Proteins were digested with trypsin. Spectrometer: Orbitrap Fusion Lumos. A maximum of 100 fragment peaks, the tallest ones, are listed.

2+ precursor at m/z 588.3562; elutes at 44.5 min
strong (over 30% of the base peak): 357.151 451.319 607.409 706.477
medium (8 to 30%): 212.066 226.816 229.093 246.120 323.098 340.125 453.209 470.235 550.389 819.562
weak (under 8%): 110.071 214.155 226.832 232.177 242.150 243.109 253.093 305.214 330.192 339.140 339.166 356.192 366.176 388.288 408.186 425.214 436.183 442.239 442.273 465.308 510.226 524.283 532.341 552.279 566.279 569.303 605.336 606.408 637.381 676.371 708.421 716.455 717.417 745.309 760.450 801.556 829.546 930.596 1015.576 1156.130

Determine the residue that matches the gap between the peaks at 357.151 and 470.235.
A residue mass of 113.084, that of leucine or isoleucine (L/I), matches the observed gap of 113.084.

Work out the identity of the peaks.
212.066  b2-NH3
214.155  internal-QL-CO
229.093  b2
242.150  internal-QL
243.109  internal-NQ
305.214  cleaved tag
339.140  b3-H2O
340.125  b3-NH3
356.192  internal-NQL
357.151  b3
442.239  a4
451.319  y1
453.209  b4-NH3
470.235  b4
550.389  y2
552.279  b5-NH3
569.303  b5
607.409  y3
706.477  y4
819.562  y5
930.596  y6-NH3

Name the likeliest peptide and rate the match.
NNQLVGVK(tmtpro)
Estimated probability: 99%

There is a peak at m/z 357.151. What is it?
m/z 357.151: b3, the first 3 residues (NNQ), charge 1+.

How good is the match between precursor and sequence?
The error is -1.4 ppm, given a calculated m/z of 588.3570.